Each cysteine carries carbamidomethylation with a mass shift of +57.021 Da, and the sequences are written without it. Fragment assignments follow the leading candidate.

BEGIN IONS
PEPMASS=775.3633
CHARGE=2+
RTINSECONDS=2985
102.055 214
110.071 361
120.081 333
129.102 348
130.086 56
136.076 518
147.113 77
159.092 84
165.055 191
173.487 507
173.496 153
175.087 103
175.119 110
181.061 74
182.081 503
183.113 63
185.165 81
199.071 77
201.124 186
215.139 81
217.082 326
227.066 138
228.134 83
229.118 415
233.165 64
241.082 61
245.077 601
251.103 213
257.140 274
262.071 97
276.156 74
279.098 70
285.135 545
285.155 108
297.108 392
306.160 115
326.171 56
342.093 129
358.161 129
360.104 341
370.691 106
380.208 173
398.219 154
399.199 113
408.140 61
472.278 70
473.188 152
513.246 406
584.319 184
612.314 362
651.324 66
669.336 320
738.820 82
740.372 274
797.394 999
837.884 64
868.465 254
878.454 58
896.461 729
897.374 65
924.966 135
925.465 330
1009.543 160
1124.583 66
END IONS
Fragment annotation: b8 = 797.394 | b9 = 896.461 | int. DE = 245.077 | b2 = 285.135 | imm. Y = 136.076 | y1 = 182.081 | int. ID = 229.118 | b4 = 513.246 | y2 = 297.108 | b5 = 612.314 | imm. H = 110.071 | int. DED = 360.104 | imm. F = 120.081 | int. DE-CO = 217.082 | b6 = 669.336 | b7 = 740.372 | a2 = 257.140 | a9 = 868.465 | imm. E = 102.055 | int. ID-CO = 201.124 | a5 = 584.319 | b3-H2O = 380.208 | b10 = 1009.543 | b3 = 398.219 | int. IDED = 473.188 | int. DE-H2O = 227.066 | int. DED-H2O = 342.093 | int. IDE = 358.161 | b8(2+) = 399.199 | int. VGAG = 285.155 | b7(2+) = 370.691 | int. VGA = 228.134 | y2-H2O = 279.098 | b11 = 1124.583 | b6-H2O = 651.324 | y3-H2O = 408.140 | b9-H2O = 878.454
Interpretation: HFIDVGAGVIDEDY
Certainty: firm
Modifications: none
Calculated monoisotopic mass: 1548.7096 Da
Explained intensity: 75%
Backbone bonds with an ion: 12 of 13
Protein match: Deoxyuridine 5'-triphosphate nucleotidohydrolase, mitochondrial (DUT, P33316)
Neutral mass: 1548.712 Da

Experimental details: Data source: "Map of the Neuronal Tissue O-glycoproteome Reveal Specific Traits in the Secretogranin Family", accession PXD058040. Sample origin: Homo sapiens. Recorded for this sample: strain: SH-SY5Y; material: conditioned culture medium (secretome); genotype: wild type; medium: serum-free RPMI. The peptides result from digestion with trypsin. Setup: Orbitrap Fusion, HCD.